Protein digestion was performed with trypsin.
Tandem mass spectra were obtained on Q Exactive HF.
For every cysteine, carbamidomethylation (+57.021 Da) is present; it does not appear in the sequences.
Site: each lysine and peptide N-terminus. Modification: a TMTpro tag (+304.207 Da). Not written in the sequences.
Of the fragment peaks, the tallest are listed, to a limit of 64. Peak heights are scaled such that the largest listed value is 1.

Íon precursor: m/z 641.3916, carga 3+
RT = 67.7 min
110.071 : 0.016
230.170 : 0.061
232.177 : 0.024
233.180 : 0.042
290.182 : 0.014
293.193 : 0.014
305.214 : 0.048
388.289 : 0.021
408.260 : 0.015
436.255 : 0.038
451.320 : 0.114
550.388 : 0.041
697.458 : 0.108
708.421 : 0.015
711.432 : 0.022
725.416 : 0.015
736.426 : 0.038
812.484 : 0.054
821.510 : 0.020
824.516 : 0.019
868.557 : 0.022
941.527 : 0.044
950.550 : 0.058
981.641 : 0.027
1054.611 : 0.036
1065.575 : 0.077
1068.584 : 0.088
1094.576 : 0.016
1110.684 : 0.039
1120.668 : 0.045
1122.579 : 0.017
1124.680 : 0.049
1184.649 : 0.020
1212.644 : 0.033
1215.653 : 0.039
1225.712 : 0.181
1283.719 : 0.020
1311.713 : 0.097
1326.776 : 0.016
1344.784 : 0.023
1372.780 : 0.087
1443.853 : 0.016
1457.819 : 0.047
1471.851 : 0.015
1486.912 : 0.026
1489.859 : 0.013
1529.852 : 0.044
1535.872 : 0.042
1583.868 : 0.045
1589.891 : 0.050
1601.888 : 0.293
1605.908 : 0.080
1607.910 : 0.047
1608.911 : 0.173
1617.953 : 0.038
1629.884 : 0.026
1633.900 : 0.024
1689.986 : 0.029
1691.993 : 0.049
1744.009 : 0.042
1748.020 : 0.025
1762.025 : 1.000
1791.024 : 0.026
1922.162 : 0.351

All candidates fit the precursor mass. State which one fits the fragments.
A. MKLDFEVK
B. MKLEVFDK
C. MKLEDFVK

Option: C; peptide: MKLEDFVK.

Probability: 99%
What each peak is:
305.21 → intact tag
408.26 → a1
436.26 → b1
451.32 → y1
550.39 → y2
697.46 → y3
736.43 → b7^2
812.48 → y4
868.56 → b2
941.53 → y5
981.64 → b3
1054.61 → y6
1110.68 → b4
1225.71 → b5
1344.78 → a6
1372.78 → b6
1443.85 → a7
1471.85 → b7
1486.91 → y7
1922.16 → p